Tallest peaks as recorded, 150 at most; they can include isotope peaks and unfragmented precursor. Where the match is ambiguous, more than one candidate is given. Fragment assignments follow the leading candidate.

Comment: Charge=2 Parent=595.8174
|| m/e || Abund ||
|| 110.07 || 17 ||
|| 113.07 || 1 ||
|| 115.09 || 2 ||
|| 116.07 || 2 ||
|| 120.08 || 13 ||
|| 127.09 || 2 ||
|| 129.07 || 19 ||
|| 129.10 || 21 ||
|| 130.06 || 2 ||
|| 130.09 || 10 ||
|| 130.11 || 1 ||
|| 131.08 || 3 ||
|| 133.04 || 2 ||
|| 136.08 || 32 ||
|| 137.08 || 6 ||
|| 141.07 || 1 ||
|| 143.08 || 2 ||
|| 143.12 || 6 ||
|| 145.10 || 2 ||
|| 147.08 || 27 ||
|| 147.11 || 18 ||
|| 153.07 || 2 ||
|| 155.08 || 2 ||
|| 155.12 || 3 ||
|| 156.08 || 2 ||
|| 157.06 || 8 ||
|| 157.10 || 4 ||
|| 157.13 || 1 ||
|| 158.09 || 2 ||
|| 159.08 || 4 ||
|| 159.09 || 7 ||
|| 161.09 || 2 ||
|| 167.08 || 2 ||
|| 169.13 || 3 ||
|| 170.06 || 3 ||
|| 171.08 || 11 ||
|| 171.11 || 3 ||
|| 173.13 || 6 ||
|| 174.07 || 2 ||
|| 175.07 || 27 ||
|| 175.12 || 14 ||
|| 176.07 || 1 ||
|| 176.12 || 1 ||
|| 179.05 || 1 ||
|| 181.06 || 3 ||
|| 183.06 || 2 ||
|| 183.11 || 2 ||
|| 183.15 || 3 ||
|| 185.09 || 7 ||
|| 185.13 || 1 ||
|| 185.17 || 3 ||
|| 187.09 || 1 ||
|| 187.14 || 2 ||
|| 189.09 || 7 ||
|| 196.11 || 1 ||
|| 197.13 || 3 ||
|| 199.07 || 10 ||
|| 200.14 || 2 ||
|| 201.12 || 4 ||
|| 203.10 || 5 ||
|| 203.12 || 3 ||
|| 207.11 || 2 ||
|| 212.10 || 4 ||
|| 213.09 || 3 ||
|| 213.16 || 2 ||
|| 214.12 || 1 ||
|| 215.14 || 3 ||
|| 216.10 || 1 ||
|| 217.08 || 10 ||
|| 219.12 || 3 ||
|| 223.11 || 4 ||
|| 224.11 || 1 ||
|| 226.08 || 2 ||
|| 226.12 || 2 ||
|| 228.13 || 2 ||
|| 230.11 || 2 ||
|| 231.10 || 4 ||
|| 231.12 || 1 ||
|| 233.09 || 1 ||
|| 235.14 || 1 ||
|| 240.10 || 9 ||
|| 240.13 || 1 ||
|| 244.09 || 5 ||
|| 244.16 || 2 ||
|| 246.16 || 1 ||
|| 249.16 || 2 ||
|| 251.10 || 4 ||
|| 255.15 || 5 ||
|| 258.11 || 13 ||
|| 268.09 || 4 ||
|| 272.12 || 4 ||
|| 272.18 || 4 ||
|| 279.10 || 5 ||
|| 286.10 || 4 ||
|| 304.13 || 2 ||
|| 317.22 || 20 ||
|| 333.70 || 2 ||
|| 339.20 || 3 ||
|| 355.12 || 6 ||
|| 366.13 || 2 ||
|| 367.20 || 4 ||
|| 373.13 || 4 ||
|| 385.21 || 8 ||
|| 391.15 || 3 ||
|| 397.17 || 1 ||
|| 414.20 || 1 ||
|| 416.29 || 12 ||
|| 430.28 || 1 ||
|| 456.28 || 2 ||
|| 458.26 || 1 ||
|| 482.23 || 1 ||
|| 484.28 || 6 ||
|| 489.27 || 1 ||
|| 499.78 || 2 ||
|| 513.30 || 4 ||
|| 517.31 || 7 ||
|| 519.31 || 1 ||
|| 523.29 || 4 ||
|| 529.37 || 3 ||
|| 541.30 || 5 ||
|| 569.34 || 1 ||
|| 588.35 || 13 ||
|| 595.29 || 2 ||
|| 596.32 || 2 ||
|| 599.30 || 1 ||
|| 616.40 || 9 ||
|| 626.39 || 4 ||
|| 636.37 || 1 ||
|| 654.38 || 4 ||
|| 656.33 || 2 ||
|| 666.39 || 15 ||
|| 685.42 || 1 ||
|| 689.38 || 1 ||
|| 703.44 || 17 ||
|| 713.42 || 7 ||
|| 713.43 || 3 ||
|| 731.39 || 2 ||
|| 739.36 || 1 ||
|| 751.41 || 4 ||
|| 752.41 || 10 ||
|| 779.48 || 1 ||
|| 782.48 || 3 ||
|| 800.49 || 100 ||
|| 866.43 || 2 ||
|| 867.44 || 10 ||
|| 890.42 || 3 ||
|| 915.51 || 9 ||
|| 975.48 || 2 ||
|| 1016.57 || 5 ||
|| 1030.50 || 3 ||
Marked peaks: {"129.10": "y1-18", "130.09": "y1-17", "130.11": "y1-18 M+1", "147.08": "a2", "147.11": "y1", "157.06": "b2-18", "175.07": "b2", "176.07": "b2 M+1", "258.11": "b3-18", "272.12": "internal PSS", "317.22": "y3", "373.13": "b4-18", "385.21": "internal PSSL", "391.15": "b4", "416.29": "y4", "458.26": "y9(2+)", "484.28": "internal PSSLV", "499.78": "y10-18(2+)", "529.37": "y5", "541.30": "internal PSSLVG", "616.40": "y6", "685.42": "y7-18", "703.44": "y7", "782.48": "y8-18", "800.49": "y8", "915.51": "y9", "1016.57": "y10"}
Interpretation: SSTDPSSLVGIK
Match confidence: secure
PTMs: none; Molecular formula: C50H87N13O20; Precursor error: +1.0 ppm; Matched intensity: 42%; Bond coverage: 9 of 11; Precursor neutral mass: 1189.620 Da

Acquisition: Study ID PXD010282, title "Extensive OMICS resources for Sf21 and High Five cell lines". The study's record names Spodoptera frugiperda and Trichoplusia ni. The sample: strain: Sf21; material: cells; extract: tryptic peptides, high pH reversed-phase prefractionated; method: MaxQuant Andromeda peak list, HCD FTMS. Enzyme used for proteolysis: trypsin. Where isotope peaks gave a fragment's charge, it was converted to its singly charged m/z.